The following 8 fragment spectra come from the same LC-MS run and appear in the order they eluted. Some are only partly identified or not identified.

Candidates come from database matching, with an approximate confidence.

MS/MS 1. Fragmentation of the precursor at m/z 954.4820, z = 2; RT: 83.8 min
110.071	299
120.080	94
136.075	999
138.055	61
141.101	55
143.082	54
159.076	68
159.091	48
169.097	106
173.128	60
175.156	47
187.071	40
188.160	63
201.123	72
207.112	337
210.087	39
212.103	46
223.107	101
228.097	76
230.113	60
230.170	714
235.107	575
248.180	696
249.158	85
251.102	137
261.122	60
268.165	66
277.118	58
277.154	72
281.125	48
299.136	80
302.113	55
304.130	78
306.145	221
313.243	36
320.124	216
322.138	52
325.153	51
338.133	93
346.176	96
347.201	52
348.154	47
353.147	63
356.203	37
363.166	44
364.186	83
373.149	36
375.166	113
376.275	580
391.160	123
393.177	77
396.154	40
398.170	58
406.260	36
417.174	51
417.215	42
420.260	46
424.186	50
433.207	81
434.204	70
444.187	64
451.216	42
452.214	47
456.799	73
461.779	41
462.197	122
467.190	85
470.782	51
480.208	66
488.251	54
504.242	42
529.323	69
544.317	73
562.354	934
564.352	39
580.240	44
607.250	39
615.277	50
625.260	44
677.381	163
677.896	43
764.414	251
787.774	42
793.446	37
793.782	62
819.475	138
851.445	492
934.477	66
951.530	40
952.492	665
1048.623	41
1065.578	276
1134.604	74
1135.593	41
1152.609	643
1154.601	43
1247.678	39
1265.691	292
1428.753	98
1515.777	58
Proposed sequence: YAASSYLSLTSSDWK[+229.1629] (very high)
Assignments: 136.075 is imm(Y); 143.082 is internal AA; 159.076 is internal AS; 159.091 is imm(W); 173.128 is internal LS-CO; 201.123 is internal LS; 207.112 is a2; 212.103 is internal AAS-H2O; 223.107 is internal SY-CO; 230.113 is internal AAS; 230.170 is whole tag; 235.107 is b2; 249.158 is internal YL-CO; 251.102 is internal SY; 277.154 is internal YL; 302.113 is internal DW; 306.145 is b3; 320.124 is internal SSY-H2O; 338.133 is internal SSY; 346.176 is internal SYL-H2O; 364.186 is internal SYL; 375.166 is b4-H2O; 376.275 is y1; 393.177 is b4; 451.216 is internal SSYL; 452.214 is a5; 462.197 is b5-H2O; 480.208 is b5; 562.354 is y2; 625.260 is b6-H2O; 677.381 is y3; 764.414 is y4; 851.445 is y5; 934.477 is y6-H2O; 952.492 is y6; 1065.578 is y7; 1134.604 is y8-H2O; 1152.609 is y8; 1247.678 is y9-H2O; 1265.691 is y9; 1428.753 is y10; 1515.777 is y11

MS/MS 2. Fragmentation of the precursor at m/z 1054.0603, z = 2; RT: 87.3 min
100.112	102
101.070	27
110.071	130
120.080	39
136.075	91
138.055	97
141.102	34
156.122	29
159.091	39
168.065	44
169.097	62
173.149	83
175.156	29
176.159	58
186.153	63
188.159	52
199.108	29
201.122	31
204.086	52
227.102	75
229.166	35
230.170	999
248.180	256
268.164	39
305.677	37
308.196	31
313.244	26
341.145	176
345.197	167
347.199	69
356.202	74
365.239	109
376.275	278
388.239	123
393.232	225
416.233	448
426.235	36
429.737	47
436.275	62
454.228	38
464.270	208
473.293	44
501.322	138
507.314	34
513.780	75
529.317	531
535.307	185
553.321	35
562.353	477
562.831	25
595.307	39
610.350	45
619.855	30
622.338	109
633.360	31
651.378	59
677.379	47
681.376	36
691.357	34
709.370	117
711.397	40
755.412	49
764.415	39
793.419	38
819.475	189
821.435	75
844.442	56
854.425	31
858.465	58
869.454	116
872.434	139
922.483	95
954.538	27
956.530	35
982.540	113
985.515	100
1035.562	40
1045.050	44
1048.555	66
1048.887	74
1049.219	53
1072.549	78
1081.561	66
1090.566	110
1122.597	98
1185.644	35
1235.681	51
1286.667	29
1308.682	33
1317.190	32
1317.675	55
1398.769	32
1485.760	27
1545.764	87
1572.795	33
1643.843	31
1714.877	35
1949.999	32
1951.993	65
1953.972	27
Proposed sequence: [+229.1629]-YAASSYLSLTGSDWK[+229.1629] (moderate)
Assignments: 136.075 is imm(Y); 159.091 is imm(W); 230.170 is whole tag; 365.239 is a1; 376.275 is y1; 393.232 is b1; 436.275 is a2; 464.270 is b2; 507.314 is a3; 535.307 is b3; 562.353 is y2; 622.338 is b4; 677.379 is y3; 681.376 is a5; 691.357 is b5-H2O; 709.370 is b5; 764.415 is y4; 821.435 is y5; 844.442 is a6; 854.425 is b6-H2O; 872.434 is b6; 922.483 is y6; 985.515 is b7; 1035.562 is y7; 1045.050 is precursor-H2O²⁺; 1072.549 is b8; 1122.597 is y8; 1185.644 is b9; 1235.681 is y9; 1286.667 is b10; 1485.760 is y11; 1545.764 is b13; 1572.795 is y12; 1643.843 is y13; 1714.877 is y14

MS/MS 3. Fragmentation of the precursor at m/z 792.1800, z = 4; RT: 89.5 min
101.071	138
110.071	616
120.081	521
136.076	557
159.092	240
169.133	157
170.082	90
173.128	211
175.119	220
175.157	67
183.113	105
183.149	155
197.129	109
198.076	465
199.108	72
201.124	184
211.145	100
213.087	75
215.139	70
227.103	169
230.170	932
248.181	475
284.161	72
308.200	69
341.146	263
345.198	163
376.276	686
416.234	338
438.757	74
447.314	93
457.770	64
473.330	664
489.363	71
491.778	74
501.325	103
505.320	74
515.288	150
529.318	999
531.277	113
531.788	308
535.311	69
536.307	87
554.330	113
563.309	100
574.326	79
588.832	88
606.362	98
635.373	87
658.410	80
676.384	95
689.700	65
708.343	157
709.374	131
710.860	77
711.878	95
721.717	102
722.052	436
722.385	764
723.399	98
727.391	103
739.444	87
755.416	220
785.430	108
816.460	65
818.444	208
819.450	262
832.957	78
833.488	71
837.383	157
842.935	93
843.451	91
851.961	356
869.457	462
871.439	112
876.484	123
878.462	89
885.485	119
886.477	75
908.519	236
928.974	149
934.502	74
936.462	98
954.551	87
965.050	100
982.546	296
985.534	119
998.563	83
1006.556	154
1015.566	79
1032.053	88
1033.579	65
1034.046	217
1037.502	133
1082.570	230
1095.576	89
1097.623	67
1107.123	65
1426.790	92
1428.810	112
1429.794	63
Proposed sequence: VFALDQK[+229.1629]MRPATDILTVTVENSQGFR (high)
Assignments: 101.071 is imm(Q); 120.081 is imm(F); 175.119 is y1; 230.170 is whole tag; 708.343 is y6; 723.399 is y13-H2O²⁺; 785.430 is b12-H2O²⁺; 837.383 is y7; 843.451 is b13-NH3²⁺; 851.961 is b13²⁺; 908.519 is b14²⁺; 936.462 is y8; 965.050 is b15²⁺; 1006.556 is b16-H2O²⁺; 1015.566 is b16²⁺; 1037.502 is y9; 1107.123 is b18-NH3²⁺

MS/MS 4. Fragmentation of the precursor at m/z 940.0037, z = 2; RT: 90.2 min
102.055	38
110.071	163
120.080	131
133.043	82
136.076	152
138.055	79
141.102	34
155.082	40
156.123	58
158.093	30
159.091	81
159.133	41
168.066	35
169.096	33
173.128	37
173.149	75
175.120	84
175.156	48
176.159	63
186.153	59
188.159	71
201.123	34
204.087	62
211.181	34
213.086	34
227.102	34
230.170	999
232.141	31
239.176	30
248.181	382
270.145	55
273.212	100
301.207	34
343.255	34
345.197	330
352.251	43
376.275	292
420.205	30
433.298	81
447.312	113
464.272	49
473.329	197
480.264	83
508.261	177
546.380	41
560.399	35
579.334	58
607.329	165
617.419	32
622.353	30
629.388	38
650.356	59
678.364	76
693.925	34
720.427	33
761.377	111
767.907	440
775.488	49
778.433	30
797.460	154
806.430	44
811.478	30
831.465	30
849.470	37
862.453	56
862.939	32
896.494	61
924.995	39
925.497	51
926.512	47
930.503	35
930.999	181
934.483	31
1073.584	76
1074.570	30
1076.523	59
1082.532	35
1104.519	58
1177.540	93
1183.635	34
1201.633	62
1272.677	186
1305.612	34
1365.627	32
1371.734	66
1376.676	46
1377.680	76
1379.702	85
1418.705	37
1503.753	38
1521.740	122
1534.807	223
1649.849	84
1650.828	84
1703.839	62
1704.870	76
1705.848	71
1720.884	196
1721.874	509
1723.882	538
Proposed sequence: [+229.1629]-DYVAQFEASALGK[+229.1629] plus a sodium ion in place of a proton (+21.982 Da), site not determined (high)
Assignments: 120.080 is imm(F); 136.076 is imm(Y); 230.170 is whole tag; 345.197 is b1; 376.275 is y1; 433.298 is y2; 480.264 is a2; 508.261 is b2; 546.380 is y3; 579.334 is a3; 607.329 is b3; 617.419 is y4; 678.364 is b4; 767.907 is y12²⁺; 775.488 is y6; 778.433 is a5; 806.430 is b5; 926.512 is y7; 930.999 is precursor-H2O²⁺; 1073.584 is y8; 1076.523 is a7; 1104.519 is b7; 1183.635 is y9-H2O; 1201.633 is y9; 1272.677 is y10; 1371.734 is y11; 1534.807 is y12

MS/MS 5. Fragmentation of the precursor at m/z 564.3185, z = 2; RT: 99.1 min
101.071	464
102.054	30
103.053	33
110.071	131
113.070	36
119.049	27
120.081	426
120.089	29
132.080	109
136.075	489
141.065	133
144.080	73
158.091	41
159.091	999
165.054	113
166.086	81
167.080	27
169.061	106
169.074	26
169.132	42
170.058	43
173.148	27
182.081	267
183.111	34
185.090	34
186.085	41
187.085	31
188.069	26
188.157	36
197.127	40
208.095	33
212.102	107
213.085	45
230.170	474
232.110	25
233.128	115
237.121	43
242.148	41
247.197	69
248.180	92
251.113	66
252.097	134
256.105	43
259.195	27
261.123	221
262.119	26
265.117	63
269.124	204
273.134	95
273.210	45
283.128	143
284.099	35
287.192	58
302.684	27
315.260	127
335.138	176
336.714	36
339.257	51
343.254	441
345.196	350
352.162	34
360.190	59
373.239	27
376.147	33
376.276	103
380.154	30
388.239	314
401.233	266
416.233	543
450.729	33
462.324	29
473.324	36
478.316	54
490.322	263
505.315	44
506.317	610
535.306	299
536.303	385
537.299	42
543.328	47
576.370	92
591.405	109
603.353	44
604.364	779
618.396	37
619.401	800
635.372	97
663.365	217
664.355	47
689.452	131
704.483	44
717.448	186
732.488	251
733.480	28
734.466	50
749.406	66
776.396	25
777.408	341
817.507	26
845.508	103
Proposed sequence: [+229.1629]-LFNIQTY (high)
Assignments: 101.071 is imm(Q); 120.081 is imm(F); 136.075 is imm(Y); 182.081 is y1; 230.170 is whole tag; 265.117 is y2-H2O; 283.128 is y2; 315.260 is a1; 343.254 is b1; 462.324 is a2; 490.322 is b2; 576.370 is a3; 604.364 is b3; 689.452 is a4; 717.448 is b4; 817.507 is a5; 845.508 is b5

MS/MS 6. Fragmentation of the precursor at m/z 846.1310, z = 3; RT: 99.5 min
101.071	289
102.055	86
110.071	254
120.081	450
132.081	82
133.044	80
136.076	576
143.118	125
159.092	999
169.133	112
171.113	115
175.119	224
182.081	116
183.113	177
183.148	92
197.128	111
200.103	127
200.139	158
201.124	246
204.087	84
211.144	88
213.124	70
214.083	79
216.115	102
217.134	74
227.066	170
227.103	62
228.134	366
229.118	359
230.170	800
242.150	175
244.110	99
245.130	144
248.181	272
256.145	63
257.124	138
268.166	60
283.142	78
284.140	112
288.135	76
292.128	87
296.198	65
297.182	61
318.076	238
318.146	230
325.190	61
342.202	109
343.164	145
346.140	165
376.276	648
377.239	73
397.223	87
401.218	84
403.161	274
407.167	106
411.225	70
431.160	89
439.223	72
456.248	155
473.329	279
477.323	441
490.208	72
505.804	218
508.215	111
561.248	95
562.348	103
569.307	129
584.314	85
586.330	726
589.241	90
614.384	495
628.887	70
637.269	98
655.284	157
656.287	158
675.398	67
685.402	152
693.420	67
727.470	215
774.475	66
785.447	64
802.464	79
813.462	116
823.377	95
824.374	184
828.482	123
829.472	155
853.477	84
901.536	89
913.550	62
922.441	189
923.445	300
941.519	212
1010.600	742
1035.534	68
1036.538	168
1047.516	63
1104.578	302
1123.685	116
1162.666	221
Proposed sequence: LDLNLGAQATWTELPWLHTK[+229.1629] (very high)
Assignments: 101.071 is imm(Q); 102.055 is imm(E); 110.071 is imm(H); 159.092 is imm(W); 201.124 is a2; 229.118 is b2; 230.170 is whole tag; 242.150 is internal LGA; 257.124 is internal GAQ; 342.202 is b3; 343.164 is internal DLN; 376.276 is y1; 397.223 is internal LPW; 439.223 is b4-NH3; 456.248 is b4; 477.323 is y2; 505.804 is y6²⁺; 562.348 is y7²⁺; 614.384 is y3; 727.470 is y4; 913.550 is y5; 1010.600 is y6; 1123.685 is y7

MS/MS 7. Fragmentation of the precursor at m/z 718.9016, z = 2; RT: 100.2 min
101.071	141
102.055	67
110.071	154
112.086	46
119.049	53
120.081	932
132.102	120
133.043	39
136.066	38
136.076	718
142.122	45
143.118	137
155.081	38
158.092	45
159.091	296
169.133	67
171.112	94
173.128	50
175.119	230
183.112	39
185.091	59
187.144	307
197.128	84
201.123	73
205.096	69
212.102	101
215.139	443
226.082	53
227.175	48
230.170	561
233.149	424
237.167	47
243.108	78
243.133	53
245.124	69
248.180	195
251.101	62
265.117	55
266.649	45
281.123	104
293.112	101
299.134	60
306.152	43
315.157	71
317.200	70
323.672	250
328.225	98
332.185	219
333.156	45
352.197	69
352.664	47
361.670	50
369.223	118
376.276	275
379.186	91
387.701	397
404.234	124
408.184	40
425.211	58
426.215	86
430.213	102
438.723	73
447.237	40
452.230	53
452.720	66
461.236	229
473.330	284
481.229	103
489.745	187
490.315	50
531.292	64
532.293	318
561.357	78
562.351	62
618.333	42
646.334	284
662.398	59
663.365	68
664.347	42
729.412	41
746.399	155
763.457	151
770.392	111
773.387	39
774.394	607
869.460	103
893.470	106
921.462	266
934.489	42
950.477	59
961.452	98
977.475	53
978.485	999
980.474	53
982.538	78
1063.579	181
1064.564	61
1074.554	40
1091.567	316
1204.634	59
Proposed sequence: [+229.1629]-SSQNQFGILTL (very high)
Assignments: 101.071 is imm(Q); 120.081 is imm(F); 132.102 is y1; 215.139 is y2-H2O; 230.170 is whole tag; 233.149 is y2; 317.200 is b1; 328.225 is y3-H2O; 333.156 is internal QFG; 404.234 is b2; 532.293 is b3; 646.334 is b4; 746.399 is a5; 774.394 is b5; 893.470 is a6; 921.462 is b6; 961.452 is b7-NH3; 978.485 is b7; 1063.579 is a8; 1091.567 is b8

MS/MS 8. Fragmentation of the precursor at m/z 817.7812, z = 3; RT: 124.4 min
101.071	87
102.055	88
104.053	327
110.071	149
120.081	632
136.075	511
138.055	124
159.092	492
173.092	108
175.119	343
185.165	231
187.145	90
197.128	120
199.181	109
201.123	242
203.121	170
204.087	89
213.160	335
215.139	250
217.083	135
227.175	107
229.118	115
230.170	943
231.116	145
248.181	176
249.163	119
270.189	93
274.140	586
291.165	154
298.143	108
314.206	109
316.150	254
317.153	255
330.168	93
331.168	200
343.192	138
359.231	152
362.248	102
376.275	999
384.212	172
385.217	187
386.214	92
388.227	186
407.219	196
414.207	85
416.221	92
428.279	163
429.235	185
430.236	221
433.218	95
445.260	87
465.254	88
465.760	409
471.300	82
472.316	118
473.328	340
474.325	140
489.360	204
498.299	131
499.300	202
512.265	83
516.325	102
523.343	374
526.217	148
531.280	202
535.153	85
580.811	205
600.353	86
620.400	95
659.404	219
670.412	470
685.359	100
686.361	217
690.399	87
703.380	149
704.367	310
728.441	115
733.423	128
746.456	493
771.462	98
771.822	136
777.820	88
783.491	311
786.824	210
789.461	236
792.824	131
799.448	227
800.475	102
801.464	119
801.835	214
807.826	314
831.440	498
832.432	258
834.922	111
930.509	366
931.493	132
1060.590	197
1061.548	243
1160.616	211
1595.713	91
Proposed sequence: [+229.1629]-SLDGTQVMVMVNYIFFK[+229.1629] isolated at M+1 (very high)
Assignments: 101.071 is imm(Q); 104.053 is imm(M); 120.081 is imm(F); 136.075 is imm(Y); 230.170 is whole tag; 376.275 is y1; 523.343 is y2; 670.412 is y3; 703.380 is b5; 783.491 is y4; 831.440 is b6; 930.509 is b7; 1061.548 is b8; 1160.616 is b9

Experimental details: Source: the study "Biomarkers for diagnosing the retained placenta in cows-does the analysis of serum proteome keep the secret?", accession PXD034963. Sample from Bos taurus. Sample details: material: serum; time: 12-24 h after calving; mixed groups: retained placenta and physiologic puerperium samples plus pooled internal standard. Protein digestion was performed with trypsin. Instrument used: Q Exactive.